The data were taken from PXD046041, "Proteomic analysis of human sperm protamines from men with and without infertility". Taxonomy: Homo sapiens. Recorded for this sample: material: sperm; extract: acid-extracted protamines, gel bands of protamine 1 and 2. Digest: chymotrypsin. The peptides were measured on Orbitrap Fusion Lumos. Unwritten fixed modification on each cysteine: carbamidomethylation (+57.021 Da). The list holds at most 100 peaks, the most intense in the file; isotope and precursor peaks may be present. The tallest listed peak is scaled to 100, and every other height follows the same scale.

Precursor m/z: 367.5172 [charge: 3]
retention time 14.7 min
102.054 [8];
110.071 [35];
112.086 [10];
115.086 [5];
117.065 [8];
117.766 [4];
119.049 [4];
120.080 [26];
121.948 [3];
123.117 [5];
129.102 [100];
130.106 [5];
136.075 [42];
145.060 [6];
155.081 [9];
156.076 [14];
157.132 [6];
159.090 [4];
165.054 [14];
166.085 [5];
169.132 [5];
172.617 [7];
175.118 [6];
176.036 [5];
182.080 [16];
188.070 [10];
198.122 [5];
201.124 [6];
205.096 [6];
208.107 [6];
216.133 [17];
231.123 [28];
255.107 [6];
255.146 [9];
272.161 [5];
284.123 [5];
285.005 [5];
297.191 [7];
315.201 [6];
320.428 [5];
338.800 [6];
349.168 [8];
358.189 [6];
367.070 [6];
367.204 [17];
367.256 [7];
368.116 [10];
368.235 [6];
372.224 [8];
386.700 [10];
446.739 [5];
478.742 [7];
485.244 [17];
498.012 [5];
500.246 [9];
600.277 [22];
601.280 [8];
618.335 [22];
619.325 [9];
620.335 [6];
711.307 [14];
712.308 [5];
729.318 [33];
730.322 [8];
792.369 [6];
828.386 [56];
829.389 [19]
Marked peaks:
102.054  immonium E
112.086  immonium R-NH3
117.065  a2
120.080  immonium F
136.075  immonium Y
145.060  b2
182.080  y1
255.146  b3-H2O
297.191  internal SKV-H2O
315.201  internal SKV
372.224  b4
386.700  b7²⁺
478.742  y7²⁺
485.244  y3
500.246  internal VEDR
600.277  y4
601.280  y4+i
711.307  y5-H2O
712.308  y5-H2O+i
729.318  y5
730.322  y5+i
828.386  y6
829.389  y6+i
Candidate sequences:
  GSKVEDRFY | high
Modifications: none
Formula: C49H73N13O16
Mass error: -0.0 ppm
Bonds covered: 7 of 8
Source protein: Sperm surface protein Sp17 (SPA17, Q15506)
Protein positions: 61-69
Protein's organism: Homo sapiens
Precursor neutral mass: 1099.530 Da